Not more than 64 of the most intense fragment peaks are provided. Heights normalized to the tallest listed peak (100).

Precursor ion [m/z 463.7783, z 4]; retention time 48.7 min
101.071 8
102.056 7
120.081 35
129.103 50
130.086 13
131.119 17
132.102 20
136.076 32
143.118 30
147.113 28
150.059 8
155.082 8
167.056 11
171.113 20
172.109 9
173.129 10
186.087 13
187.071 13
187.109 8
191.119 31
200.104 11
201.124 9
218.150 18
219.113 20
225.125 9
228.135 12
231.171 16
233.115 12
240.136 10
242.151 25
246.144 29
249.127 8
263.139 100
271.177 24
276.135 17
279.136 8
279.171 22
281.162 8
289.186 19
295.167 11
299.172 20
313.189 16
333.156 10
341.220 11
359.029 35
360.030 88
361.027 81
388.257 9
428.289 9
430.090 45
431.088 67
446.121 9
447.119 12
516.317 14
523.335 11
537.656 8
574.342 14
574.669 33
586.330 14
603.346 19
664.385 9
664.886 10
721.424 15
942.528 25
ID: IQAVIEKKPELSGAVAAK
Certainty: 99%
Chemical formula: C83H146N22O25; Theoretical neutral mass: 1851.0829 Da; Cleavages seen: 10 of 17; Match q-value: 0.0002; Precursor neutral mass: 1851.084 Da
Annotation:
imm. Q: 101.071
imm. E: 102.056
y1-H2O: 129.103
y1-NH3: 130.086
y1: 147.113
y2-NH3: 201.124
y2: 218.150
b2-NH3: 225.125
b2: 242.151
y3-H2O: 271.177
y3: 289.186
b3: 313.189
y4: 388.257
y6: 516.317
y16+++: 537.656
y7-NH3: 586.330
y7: 603.346
y13++: 664.385
y13++ 13C: 664.886
y10: 942.528

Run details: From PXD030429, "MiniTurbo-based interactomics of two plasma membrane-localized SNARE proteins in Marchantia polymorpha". Sample organism: Marchantia polymorpha. Cleavage enzyme: trypsin. The instrument was Q Exactive, and the fragmentation method was HCD.